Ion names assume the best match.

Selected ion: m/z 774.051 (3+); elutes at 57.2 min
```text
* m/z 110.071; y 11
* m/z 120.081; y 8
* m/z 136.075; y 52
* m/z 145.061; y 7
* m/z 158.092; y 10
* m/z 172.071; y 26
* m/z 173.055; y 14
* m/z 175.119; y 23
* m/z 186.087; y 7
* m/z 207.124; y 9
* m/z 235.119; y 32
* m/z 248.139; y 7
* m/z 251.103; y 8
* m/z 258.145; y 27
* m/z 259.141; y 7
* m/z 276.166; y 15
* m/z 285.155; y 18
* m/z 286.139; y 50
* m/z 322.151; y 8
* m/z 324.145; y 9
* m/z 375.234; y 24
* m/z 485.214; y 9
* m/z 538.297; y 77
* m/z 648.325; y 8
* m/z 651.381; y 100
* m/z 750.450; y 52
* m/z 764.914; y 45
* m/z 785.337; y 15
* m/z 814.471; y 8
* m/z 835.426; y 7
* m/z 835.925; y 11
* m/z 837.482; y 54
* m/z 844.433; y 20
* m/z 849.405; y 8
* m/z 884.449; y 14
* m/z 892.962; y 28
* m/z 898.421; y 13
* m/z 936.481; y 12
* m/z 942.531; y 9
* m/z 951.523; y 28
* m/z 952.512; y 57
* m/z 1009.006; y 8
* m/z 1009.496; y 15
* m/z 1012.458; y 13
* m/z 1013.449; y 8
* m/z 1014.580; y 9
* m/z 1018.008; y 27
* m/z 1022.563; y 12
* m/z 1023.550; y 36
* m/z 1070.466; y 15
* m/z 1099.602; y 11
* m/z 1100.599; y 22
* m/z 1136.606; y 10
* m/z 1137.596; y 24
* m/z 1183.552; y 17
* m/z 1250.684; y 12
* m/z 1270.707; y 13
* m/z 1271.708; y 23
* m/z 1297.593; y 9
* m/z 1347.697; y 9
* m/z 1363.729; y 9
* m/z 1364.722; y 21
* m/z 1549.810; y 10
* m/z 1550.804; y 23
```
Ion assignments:
| m/z | ion |
|---|---|
| 110.071 | immonium H |
| 136.075 | immonium Y |
| 145.061 | a2 |
| 158.092 | y1-NH3 |
| 173.055 | b2 |
| 175.119 | y1 |
| 186.087 | internal-NA |
| 207.124 | internal-PH-CO |
| 235.119 | internal-PH |
| 251.103 | internal-YS |
| 258.145 | a3 |
| 259.141 | y2-NH3 |
| 276.166 | y2 |
| 286.139 | b3 |
| 322.151 | internal-SPH |
| 324.145 | internal-HW |
| 375.234 | y3 |
| 485.214 | internal-YSPH |
| 538.297 | y4 |
| 648.325 | internal-PHWNL |
| 651.381 | y5 |
| 750.450 | y6 |
| 835.426 | y14-H2O 2+ |
| 835.925 | y14-NH3 2+ |
| 837.482 | y7 |
| 844.433 | y14 2+ |
| 884.449 | y15-NH3 2+ |
| 892.962 | y15 2+ |
| 936.481 | y16 2+ |
| 952.512 | y8 |
| 1009.006 | y17-H2O 2+ |
| 1009.496 | y17-NH3 2+ |
| 1018.008 | y17 2+ |
| 1023.550 | y9 |
| 1070.466 | b9 |
| 1137.596 | y10 |
| 1183.552 | b10 |
| 1250.684 | y11 |
| 1297.593 | b11 |
| 1347.697 | y12-NH3 |
| 1364.722 | y12 |
| 1550.804 | y13 |
Potential peptides:
#1 N(+0.98)GIYSPHWNLNAN(+0.98)SVIYVTR - good
#2 N(+0.98)GIYSPHWNLN(+0.98)ANSVIYVTR - speculative
Too few site-determining ions to place the modification firmly.
Calculated mass: 2319.1284 Da | Bonds covered: 18 of 19 | Neutral mass: 2319.131 Da | Residues whose order the peaks leave open: N1-G2

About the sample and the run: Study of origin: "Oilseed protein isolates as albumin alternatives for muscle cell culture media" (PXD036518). For digestion, trypsin was used. For these measurements the instrument was Orbitrap Exploris 480 and fragmentation was done by HCD.